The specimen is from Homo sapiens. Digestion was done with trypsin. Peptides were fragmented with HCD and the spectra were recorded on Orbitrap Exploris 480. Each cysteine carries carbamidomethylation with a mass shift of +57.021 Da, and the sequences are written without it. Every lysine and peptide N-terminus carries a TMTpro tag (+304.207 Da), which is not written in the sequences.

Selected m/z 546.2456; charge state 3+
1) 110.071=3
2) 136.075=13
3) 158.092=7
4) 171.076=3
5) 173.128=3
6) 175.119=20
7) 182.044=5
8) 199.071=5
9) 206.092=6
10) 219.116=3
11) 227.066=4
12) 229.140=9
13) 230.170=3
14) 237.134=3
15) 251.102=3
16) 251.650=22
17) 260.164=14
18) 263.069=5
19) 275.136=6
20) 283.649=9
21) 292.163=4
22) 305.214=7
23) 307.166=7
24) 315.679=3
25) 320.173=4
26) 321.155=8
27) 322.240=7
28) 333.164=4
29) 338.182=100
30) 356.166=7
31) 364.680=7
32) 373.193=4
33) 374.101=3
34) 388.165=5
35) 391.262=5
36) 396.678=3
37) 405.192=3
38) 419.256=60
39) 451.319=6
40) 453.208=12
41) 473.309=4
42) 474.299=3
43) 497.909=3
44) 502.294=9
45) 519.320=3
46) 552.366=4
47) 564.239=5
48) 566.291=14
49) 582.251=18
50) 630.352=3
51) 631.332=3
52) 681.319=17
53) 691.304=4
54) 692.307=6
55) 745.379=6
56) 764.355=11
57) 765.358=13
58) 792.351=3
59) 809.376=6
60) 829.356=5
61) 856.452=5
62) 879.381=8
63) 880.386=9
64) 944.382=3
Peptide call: NM[Oxidation]QDM[Oxidation]VEDYR (0.99)
Formula: C60[13C]7H106N16[15N]2O25S2; Theoretical neutral mass: 1635.7193 Da; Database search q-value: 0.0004; Source protein: Keratin, type II cytoskeletal 1 (KRT1, P04264); Position in protein: 258-267; Species: Homo sapiens; Measured neutral mass: 1635.715 Da; Order not fixed by the main ion series: Q3-D4
Identified fragments: 136.075 is Y immonium; 158.092 is y1-NH3; 175.119 is y1; 263.069 is internal DM[Oxidation]; 305.214 is intact tag; 320.173 is y2-H2O; 321.155 is y2-NH3; 338.182 is y2; 391.262 is a1; 419.256 is b1; 453.208 is y3; 502.294 is b2-CH4SO; 564.239 is y4-H2O; 566.291 is b2; 582.251 is y4; 630.352 is b3-CH4SO; 681.319 is y5; 745.379 is b4-CH4SO; 764.355 is y6-CH4SO; 792.351 is b4-NH3; 809.376 is b4; 879.381 is y7-CH4SO